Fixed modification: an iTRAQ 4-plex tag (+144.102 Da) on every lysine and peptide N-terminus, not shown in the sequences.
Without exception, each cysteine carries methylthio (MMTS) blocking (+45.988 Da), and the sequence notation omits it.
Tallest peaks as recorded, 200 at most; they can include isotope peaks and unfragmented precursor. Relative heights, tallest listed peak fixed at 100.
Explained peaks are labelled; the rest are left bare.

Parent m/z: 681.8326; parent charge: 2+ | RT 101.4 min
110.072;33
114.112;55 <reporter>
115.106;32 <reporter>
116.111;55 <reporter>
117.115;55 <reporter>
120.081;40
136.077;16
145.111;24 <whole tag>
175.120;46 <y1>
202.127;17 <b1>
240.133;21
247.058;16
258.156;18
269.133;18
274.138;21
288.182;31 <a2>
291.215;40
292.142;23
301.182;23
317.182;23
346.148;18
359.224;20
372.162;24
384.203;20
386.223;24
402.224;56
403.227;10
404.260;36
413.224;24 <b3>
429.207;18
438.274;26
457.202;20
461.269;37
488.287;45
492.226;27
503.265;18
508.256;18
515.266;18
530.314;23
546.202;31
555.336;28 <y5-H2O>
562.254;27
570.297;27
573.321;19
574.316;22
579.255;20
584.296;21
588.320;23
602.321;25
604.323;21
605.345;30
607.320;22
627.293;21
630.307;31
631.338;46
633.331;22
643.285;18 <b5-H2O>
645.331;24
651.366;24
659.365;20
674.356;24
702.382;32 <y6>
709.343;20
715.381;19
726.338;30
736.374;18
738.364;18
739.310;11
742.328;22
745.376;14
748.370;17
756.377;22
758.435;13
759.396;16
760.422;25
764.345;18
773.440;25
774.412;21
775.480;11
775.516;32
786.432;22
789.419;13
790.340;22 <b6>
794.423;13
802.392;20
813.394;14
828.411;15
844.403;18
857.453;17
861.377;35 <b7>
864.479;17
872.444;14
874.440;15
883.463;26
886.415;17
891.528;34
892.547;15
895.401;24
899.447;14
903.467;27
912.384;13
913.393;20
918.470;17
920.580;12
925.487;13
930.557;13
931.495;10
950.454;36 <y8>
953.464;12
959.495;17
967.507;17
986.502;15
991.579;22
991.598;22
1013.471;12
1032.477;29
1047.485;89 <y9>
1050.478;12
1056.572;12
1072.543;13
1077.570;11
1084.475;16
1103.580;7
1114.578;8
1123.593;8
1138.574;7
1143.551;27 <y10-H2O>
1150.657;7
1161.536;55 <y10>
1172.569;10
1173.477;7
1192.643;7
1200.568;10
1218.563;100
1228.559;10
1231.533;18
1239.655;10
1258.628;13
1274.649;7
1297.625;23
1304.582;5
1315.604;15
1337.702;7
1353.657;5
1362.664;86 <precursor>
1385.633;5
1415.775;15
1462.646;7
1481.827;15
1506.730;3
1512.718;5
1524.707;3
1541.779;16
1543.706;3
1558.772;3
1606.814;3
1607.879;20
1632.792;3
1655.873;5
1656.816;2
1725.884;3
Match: GNPCVEAVLDR
Reliability: 99%
Close rivals: -
Elemental formula: C53[13C]3H95N16[15N]O18S2; Theoretical neutral mass: 1361.6553 Da; Error: -3.4 ppm; Matched intensity: 22%; Bonds covered: 7 of 10; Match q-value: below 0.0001; Organism: Acidithiobacillus ferrooxidans; Order taken from the database: C4-V5, V8-D10

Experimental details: The specimen is from Acidithiobacillus ferrooxidans ATCC 53993. Protease for the digest: trypsin. The data come from TripleTOF 5600.